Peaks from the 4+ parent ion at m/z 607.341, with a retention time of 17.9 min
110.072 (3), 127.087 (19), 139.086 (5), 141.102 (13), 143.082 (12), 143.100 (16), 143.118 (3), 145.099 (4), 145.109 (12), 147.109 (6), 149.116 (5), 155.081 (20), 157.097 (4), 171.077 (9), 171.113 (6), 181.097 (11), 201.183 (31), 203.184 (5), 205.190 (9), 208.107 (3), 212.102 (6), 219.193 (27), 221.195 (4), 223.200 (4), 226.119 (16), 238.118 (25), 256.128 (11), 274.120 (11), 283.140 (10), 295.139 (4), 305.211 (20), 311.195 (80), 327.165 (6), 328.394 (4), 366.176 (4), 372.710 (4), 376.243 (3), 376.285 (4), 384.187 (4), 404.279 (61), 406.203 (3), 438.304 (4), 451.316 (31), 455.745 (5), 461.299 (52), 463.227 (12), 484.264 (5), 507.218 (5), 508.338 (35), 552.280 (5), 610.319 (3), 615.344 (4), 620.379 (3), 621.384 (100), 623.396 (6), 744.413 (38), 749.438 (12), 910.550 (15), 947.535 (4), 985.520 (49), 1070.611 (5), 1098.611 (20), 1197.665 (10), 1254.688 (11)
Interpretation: [+304.2054]-VGP[+15.9949]P[+15.9949]GPSGIVGPAGPTGAP[+15.9949]GK[+304.2054] - 0.75
Assignments:
m/z 621.38: y3
m/z 311.20: y3++
m/z 404.28: b1
m/z 461.30: b2
m/z 985.52: b8
m/z 744.41: b5
m/z 508.34: y2
m/z 451.32: y1
m/z 238.12: internal GPT-H2O
m/z 305.21: whole tag
m/z 155.08: internal GP
m/z 1098.61: b9
m/z 127.09: internal GP-CO
m/z 226.12: internal GPA
m/z 749.44: y5
m/z 143.08: internal GP[+15.9949]-CO
m/z 256.13: internal GPT
m/z 1254.69: b11
m/z 283.14: internal GPAG
m/z 1197.67: b10
m/z 171.08: internal GP[+15.9949]
m/z 171.11: internal GI
m/z 327.17: internal AGPT
m/z 1070.61: a9
m/z 615.34: y11++
m/z 947.54: y7
m/z 157.10: internal VG
m/z 376.29: a1
m/z 143.12: internal GI-CO

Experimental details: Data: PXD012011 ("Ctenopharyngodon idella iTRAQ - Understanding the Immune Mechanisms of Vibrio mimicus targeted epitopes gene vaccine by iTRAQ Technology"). The biological source of the sample is Ctenopharyngodon idella. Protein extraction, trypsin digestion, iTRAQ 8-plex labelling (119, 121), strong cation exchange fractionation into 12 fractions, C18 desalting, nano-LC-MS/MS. Protease used: trypsin. Spectrometer: Q Exactive.